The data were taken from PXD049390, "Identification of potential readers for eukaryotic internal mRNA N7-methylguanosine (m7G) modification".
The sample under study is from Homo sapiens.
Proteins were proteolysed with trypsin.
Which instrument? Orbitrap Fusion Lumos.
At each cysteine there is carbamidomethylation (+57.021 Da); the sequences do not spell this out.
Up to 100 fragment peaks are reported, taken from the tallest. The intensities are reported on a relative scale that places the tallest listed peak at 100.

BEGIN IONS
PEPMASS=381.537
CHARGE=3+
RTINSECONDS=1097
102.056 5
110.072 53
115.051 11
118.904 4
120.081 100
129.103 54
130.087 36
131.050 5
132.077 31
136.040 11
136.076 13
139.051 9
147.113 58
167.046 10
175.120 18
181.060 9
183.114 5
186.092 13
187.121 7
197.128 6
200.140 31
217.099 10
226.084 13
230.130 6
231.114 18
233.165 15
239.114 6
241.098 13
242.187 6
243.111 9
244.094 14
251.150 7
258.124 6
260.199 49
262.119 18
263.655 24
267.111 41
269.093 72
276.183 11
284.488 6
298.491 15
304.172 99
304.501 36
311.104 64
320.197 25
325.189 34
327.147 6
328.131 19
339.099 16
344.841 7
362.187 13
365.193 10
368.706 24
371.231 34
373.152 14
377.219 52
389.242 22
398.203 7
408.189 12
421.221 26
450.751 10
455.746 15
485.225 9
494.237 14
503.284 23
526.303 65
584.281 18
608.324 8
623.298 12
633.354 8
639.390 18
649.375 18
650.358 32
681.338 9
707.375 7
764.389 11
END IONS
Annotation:
- y1+ +K, 147.113
- y2+ +L, 260.199
- y3+ +E, 389.242
- y4+ +H, 526.303
- y4++, 263.655
- y5+ +L, 639.390
- y5++, 320.197
- y6++ +N, 377.219
- y7++ +F, 450.751
- b2+ +NQ, 243.111
- y1-H2O+, 129.103
- y1-NH3+, 130.087
- y2-H2O+, 242.187
- y3-H2O+, 371.231
- y6-NH3++, 368.706
- b2-NH3+, 226.084
- b3-NH3+, 373.152
- a3+, 362.187
- internal NLH, 365.193
- internal NLHE, 494.237
- imm E, 102.056
- imm H, 110.072
- imm F, 120.081
Best candidate: NQFNLHELK (very strong, 99%)
Mods: none | Elemental formula: C51H79N15O15 | Calculated monoisotopic mass: 1141.5880 Da | Share of listed intensity explained: 43% | Cleavages seen: 7 of 8 | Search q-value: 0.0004 | Protein: Glypican-3 (GPC3, P51654) | Precursor neutral mass: 1141.589 Da | Order taken from the database: N1-Q2